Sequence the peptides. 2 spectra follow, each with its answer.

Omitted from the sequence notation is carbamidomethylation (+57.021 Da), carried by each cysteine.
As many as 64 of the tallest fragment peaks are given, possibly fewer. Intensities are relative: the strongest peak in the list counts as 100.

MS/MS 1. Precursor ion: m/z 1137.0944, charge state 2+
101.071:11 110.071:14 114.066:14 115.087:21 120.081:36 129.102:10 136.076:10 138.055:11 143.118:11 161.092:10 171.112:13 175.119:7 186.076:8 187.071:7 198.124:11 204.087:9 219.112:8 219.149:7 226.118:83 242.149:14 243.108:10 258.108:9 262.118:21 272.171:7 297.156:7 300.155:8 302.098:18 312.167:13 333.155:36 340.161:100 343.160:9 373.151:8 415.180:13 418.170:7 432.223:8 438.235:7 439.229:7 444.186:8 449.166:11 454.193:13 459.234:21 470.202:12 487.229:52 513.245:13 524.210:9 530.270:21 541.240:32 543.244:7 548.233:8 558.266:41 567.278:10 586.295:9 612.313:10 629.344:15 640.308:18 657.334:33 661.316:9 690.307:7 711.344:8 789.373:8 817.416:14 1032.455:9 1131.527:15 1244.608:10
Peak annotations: 120.081 (imm(F)); 1131.527 (b11); 817.416 (y8); 242.149 (y3-H2O); 101.071 (imm(Q)); 161.092 (y2); 1244.608 (b12); 1032.455 (b10); 661.316 (b6); 548.233 (b5); 789.373 (b7); 219.149 (a2)
Sequences that fit: {"VFDGELQEGGVLIVPQNFAVAA": 0.90}
Monoisotopic mass: 2272.1739 Da; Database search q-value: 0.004; Order not fixed by the main ion series: V1-E5, E8-G10, I13-V14, P15-V20

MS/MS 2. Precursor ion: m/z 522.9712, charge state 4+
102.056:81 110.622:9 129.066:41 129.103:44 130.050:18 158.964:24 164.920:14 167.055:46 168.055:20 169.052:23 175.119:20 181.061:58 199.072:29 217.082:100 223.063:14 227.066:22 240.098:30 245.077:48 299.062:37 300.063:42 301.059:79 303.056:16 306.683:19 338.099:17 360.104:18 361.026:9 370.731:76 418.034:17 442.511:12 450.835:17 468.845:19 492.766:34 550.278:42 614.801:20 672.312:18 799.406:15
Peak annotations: 102.056 (a1); 370.731 (y6^2); 550.278 (y9^2); 492.766 (y8^2); 240.098 (b2-H2O); 175.119 (y1); 614.801 (y10^2); 306.683 (y5^2); 672.312 (y11^2); 360.104 (internal DED)
Sequences that fit: {"EQDEDEDEDEDKPRPSR": 0.90}
Monoisotopic mass: 2087.8516 Da; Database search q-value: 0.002; Order not fixed by the main ion series: E1-E6, E10-D11, P13-S16

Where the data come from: Digestion protease: trypsin.